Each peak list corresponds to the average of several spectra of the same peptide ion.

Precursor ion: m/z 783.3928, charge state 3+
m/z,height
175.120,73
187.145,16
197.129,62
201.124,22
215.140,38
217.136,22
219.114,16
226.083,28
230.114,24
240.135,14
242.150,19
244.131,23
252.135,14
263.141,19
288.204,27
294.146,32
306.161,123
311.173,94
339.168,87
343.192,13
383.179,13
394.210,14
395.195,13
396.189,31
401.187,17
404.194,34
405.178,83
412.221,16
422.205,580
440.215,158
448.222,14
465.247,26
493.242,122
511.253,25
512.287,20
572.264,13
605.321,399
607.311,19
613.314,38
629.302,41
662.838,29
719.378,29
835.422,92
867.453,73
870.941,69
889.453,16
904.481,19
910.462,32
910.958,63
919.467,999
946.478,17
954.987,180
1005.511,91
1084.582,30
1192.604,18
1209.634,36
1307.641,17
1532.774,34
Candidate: Q[Gln->pyro-Glu]NLTAPATMIDWRPVVHEMR
Confidence: 99%
Modifications: cyclisation to pyroglutamate on Q1; Calculated mass: 2347.1565 Da; Matched intensity: 86%; Cleavages seen: 14 of 19; From protein: Xaa-Pro aminopeptidase (pepP, P15034); Residues: 155-174
Matched peaks: y15(2+) (919.467), b4-18 (422.205), y9(2+) (605.321), y16(2+) (954.987), b4 (440.215), y2 (306.161), b5-18 (493.242), a3 (311.173), y13(2+) (835.422), y17(2+) (1005.511), b3 (339.168), y1 (175.120), y7 (867.453), y14(2+) (870.941), y15-17(2+) (910.958), int PV (197.129), int PATMID (629.302), int LT (215.140), y9 (1209.634), y15-18(2+) (910.462), y10(2+) (662.838), y11(2+) (719.378), b2 (226.083), int VVHE (465.247), b5 (511.253), y8(2+) (512.287), y9-17 (1192.604), int PATM (401.187), y16-17(2+) (946.478), int LT-28 (187.145), a4 (412.221), int APA (240.135), y4 (572.264), int WR (343.192)

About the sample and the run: The origin of the sample is Escherichia coli. Acquired with HCD fragmentation.